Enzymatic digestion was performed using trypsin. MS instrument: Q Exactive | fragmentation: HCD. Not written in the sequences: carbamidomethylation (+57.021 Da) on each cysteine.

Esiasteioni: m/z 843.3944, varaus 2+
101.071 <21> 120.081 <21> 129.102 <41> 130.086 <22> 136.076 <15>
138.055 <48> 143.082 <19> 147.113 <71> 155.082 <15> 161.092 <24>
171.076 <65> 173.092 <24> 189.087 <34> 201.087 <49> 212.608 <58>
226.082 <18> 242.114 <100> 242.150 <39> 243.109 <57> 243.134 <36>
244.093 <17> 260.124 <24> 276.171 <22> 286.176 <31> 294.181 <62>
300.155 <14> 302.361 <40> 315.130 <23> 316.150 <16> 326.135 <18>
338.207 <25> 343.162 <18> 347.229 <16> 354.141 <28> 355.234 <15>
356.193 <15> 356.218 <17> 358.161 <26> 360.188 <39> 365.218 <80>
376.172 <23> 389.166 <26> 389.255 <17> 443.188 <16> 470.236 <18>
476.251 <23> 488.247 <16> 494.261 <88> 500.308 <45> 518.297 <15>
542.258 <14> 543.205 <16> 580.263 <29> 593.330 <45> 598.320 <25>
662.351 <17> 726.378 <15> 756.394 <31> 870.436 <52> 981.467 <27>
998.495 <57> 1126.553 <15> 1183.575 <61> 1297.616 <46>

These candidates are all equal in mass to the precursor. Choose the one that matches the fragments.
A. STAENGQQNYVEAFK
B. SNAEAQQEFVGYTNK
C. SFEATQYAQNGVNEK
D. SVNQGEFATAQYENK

Answer: A

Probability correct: 0.99
Peak identities: 242.114 (b3-H2O); 494.261 (y4); 365.218 (y3); 147.113 (y1); 171.076 (b2-H2O); 294.181 (y2); 1183.575 (y10); 243.109 (internal QN); 998.495 (y8); 870.436 (y7); 201.087 (internal AE); 1297.616 (y11); 593.330 (y5); 129.102 (y1-H2O); 189.087 (b2); 756.394 (y6); 981.467 (y8-NH3); 389.166 (b4); 260.124 (b3); 173.092 (internal TA); 161.092 (a2); 315.130 (internal AEN); 476.251 (y4-H2O); 276.171 (y2-H2O); 130.086 (y1-NH3); 120.081 (immonium F); 101.071 (immonium Q); 226.082 (internal EN-H2O); 244.093 (internal EN); 543.205 (b6-NH3); 155.082 (internal TA-H2O); 136.076 (immonium Y); 1126.553 (y9); 300.155 (internal VEA)